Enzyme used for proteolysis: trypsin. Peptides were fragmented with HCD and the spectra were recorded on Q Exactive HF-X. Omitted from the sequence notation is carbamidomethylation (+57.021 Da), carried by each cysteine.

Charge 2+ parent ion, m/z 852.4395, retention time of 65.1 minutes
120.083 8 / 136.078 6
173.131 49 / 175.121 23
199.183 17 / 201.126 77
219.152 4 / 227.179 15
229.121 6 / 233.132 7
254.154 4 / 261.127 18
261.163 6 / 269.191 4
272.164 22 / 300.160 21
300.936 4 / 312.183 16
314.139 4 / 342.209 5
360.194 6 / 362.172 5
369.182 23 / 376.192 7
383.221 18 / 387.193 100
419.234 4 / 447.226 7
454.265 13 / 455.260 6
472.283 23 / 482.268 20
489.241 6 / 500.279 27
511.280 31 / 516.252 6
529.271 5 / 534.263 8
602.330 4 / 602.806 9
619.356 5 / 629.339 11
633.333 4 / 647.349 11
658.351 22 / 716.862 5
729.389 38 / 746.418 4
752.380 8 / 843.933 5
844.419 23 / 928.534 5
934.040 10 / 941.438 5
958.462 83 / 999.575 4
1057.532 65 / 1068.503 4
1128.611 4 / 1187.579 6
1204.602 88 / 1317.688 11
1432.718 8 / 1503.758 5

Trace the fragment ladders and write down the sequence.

A neutral mass of 1702.864 Da follows from the precursor at m/z 852.4395 with charge 2+.

y ions, from the C-terminus, starting at water plus a proton (19.018):
y1 175.121: +156.103 = R
y2 312.183: +137.062 = H
y3 383.221: +71.038 = A
y? 511.280: +128.059 = a gap that may be Q, or A + G (this step gives no order)
y? 658.351: +147.071 = F
y? 729.389: +71.038 = A
y? 844.419: +115.030 = D
y? 958.462: +114.043 = N
y? 1057.532: +99.070 = V
y? 1204.602: +147.070 = F
y? 1317.688: +113.086 = L/I
y? 1432.718: +115.030 = D
y? 1503.758: +71.040 = A
Final y -> MH+: 200.11 = a gap that may be L/I + S, or T + V (this step gives no order)

b series, reading in from the N-terminus, initial value a proton (1.007):
b2 201.126: +200.119 = a gap that may be L/I + S, or T + V (this step gives no order)
b3 272.164: +71.038 = A
b4 387.193: +115.029 = D
b5 500.279: +113.086 = L/I
b6 647.349: +147.070 = F
b7 746.418: +99.069 = V

That gives [200.119]ADLFVNDAF[128.059]AHR; these steps do not settle the rest. I and L are not distinguished.

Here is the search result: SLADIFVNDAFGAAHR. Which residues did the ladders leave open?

- SL: calculated 200.116, observed 200.119
- GA: calculated 128.059, observed 128.059
Whole peptide: calculated 1702.843 Da, measured 1702.864.

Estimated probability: 0.99
Interpreted peaks:
- y_1, 175.121
- y_2, 312.183
- y_3, 383.221
- y_5, 511.280
- y_6, 658.351
- y_7, 729.389
- y_8, 844.419
- y_9, 958.462
- y_10, 1057.532
- y_10^2, 529.271
- y_11, 1204.602
- y_11^2, 602.806
- y_12, 1317.688
- y_13, 1432.718
- y_13^2, 716.862
- y_14, 1503.758
- y_14^2, 752.380
- b_2, 201.126
- b_3, 272.164
- b_4, 387.193
- b_5, 500.279
- b_6, 647.349
- b_7, 746.418
- y_9-NH3, 941.438
- y_11-NH3, 1187.579
- b_3-H2O, 254.154
- b_4-H2O, 369.182
- b_5-H2O, 482.268
- b_6-H2O, 629.339
- a_2, 173.131
- a_5, 472.283
- a_6, 619.356
- prec-NH3^2, 843.933
- DI internal, 229.121
- IF internal, 261.163
- LAD internal, 300.160
- DIF internal, 376.192
- imm F, 120.083